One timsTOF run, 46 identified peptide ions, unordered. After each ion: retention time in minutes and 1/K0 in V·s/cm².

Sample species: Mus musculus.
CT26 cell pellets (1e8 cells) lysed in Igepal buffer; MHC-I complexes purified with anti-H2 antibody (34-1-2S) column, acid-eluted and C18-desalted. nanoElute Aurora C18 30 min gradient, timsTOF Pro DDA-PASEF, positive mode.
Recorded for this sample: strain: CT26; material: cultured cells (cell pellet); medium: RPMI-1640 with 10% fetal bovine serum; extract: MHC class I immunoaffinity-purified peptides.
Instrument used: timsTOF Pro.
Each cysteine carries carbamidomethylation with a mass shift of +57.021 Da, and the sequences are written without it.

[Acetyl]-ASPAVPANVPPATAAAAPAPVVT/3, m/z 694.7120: 27.4 min, 1/K0 1.033
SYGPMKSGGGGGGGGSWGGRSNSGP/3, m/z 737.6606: 12.2 min, 1/K0 0.897
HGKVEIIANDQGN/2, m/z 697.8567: 10.9 min, 1/K0 0.991
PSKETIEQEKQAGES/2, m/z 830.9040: 12.6 min, 1/K0 1.086
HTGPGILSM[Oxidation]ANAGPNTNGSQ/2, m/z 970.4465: 15.0 min, 1/K0 1.165
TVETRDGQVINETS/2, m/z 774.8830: 12.3 min, 1/K0 1.032
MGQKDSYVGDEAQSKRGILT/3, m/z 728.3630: 13.4 min, 1/K0 0.969
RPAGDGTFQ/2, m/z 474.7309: 8.0 min, 1/K0 0.807
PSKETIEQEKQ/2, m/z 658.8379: 12.0 min, 1/K0 0.971
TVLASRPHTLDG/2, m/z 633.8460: 12.0 min, 1/K0 0.995
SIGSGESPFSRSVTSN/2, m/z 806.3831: 16.3 min, 1/K0 1.053
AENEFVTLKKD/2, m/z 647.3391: 12.7 min, 1/K0 0.978
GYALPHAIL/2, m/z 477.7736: 22.0 min, 1/K0 0.853
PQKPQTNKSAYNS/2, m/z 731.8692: 9.7 min, 1/K0 1.025
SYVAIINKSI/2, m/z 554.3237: 20.2 min, 1/K0 0.909
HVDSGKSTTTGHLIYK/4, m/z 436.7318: 9.3 min, 1/K0 0.789
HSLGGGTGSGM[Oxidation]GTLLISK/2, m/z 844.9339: 14.4 min, 1/K0 1.126
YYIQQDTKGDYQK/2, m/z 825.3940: 11.3 min, 1/K0 1.116
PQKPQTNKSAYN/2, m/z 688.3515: 9.6 min, 1/K0 0.989
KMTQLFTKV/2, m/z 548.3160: 15.2 min, 1/K0 0.912
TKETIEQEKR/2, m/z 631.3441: 10.4 min, 1/K0 0.958
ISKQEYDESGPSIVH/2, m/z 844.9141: 13.2 min, 1/K0 1.094
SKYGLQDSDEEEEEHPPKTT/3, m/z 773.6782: 11.9 min, 1/K0 1.016
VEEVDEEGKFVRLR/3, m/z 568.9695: 15.1 min, 1/K0 0.869
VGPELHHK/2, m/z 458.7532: 9.8 min, 1/K0 0.803
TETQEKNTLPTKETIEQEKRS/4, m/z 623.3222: 10.6 min, 1/K0 0.909
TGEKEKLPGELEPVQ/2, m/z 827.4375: 15.6 min, 1/K0 1.117
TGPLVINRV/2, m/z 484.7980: 16.8 min, 1/K0 0.836
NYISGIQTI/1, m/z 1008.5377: 23.0 min, 1/K0 1.006
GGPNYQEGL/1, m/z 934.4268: 15.8 min, 1/K0 0.969
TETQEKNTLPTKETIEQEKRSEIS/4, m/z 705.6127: 12.5 min, 1/K0 0.965
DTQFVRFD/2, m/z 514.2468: 19.9 min, 1/K0 0.857
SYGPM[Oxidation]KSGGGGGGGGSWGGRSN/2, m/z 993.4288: 9.8 min, 1/K0 1.142
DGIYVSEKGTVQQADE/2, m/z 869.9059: 16.5 min, 1/K0 1.117
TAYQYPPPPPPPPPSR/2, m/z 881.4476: 16.0 min, 1/K0 1.110
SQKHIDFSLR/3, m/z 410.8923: 12.1 min, 1/K0 0.779
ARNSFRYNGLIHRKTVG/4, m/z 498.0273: 10.6 min, 1/K0 0.845
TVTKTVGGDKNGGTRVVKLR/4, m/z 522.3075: 9.4 min, 1/K0 0.854
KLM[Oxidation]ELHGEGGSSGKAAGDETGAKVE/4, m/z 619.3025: 10.0 min, 1/K0 0.954
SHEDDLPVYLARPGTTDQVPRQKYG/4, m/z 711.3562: 17.5 min, 1/K0 1.008
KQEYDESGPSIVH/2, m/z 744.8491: 12.2 min, 1/K0 1.016
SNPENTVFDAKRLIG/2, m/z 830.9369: 20.4 min, 1/K0 1.124
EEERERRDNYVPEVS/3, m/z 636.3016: 12.1 min, 1/K0 0.848
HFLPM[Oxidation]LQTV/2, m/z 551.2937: 21.8 min, 1/K0 0.875
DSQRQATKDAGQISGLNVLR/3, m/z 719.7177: 16.7 min, 1/K0 0.933
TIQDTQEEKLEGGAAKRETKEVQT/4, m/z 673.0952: 11.8 min, 1/K0 0.931